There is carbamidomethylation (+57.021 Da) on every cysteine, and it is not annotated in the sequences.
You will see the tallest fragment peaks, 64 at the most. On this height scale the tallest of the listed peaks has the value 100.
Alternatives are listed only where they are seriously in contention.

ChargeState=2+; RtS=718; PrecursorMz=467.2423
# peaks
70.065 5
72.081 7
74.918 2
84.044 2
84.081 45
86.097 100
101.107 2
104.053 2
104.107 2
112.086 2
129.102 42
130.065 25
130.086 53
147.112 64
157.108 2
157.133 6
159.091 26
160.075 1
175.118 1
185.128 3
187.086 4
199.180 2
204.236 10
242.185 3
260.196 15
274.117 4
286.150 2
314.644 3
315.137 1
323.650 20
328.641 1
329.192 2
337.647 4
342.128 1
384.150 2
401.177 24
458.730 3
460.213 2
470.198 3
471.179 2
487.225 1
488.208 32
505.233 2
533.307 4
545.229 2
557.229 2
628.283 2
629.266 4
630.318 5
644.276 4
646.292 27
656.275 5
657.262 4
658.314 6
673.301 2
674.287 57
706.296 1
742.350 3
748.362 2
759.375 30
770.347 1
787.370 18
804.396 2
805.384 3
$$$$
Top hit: REDSASLR
P(correct): 0.65
Competing matches: anything else 0.35
Fragment annotation:
m/z 84.04: imm E-H2O
m/z 86.10: imm L/I
m/z 112.09: imm R-NH3
m/z 157.11: y(1)-H2O
m/z 175.12: y(1)
m/z 286.15: b(2)
m/z 384.15: b(3)-NH3
m/z 401.18: b(3)
m/z 458.73: precursor-NH3++
m/z 460.21: a(4)
m/z 470.20: b(4)-H2O
m/z 471.18: b(4)-NH3
m/z 488.21: b(4)
m/z 533.31: y(5)
m/z 630.32: y(6)-H2O

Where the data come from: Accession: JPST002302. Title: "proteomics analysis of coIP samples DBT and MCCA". The sample was obtained from Mus musculus. Conditions of this sample: treatment: anti-DBT antibody pull-down. The protease used was trypsin. The instrument was Q Exactive, and the fragmentation method was HCD.